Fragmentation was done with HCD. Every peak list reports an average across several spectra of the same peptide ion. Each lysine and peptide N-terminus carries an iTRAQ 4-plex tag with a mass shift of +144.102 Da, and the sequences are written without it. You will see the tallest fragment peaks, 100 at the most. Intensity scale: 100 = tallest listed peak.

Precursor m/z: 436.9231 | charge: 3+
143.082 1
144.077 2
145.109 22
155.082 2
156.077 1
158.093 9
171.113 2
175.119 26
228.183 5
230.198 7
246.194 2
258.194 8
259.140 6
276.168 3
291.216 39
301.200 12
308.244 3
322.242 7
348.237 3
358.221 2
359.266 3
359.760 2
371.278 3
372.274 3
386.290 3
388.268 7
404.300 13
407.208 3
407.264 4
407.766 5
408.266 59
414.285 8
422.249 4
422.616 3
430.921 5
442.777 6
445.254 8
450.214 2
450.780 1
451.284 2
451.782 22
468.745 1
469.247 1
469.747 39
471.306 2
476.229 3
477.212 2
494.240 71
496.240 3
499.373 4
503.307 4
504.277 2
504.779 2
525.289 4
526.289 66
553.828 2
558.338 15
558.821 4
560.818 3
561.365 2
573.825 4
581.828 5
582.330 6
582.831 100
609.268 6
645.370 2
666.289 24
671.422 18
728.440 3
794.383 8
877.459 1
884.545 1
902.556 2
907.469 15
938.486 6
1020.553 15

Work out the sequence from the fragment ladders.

A neutral mass of 1307.747 Da follows from the precursor at m/z 436.9231 with charge 3+.

We read the y series from the C-terminus, starting from water plus a proton (19.018):
y1 175.119: +156.101 = R
y2 276.168: +101.049 = T
y3 407.208: +131.040 = M
y4 494.240: +87.032 = S
y5 609.268: +115.028 = D
y6 666.289: +57.021 = G
y7 938.486: +272.197 = K(+144.10)
MH+ - last y ion: 370.27 = tentatively L/I + L/I, after taking off the terminal +144.10

b ions read from the N-terminal end; the starting point is a proton (1.007):
b1 258.194: +257.187 = L/I with the terminal +144.10
b2 371.278: +113.084 = L/I
b ion 902.556: +531.278 = an unassigned stretch
Spacing between the final b ion and MH+ minus water: 388.19 = an unassigned stretch

matched_peptide = IIKGDSMTR; calculated_mass = 1307.747 Da. The masses do not tell L from I, so that choice is not read from the ladders.

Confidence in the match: 99%
Assigned peaks:
175.119	y1+
276.168	y2+
407.208	y3+
494.240	y4+
609.268	y5+
666.289	y6+
938.486	y7+
469.747	y7++
526.289	y8++
258.194	b1+
371.278	b2+
322.242	b3++
408.266	b5++
902.556	b6+
451.782	b6++
158.093	y1-NH3+
259.140	y2-NH3+
476.229	y4-H2O+
477.212	y4-NH3+
884.545	b6-H2O+
442.777	b6-H2O++
558.821	b8-H2O++
230.198	a1+
430.921	parent-H2O+++
386.290	internal-IK
445.254	internal-KGD
558.338	internal-IKGD
145.109	intact tag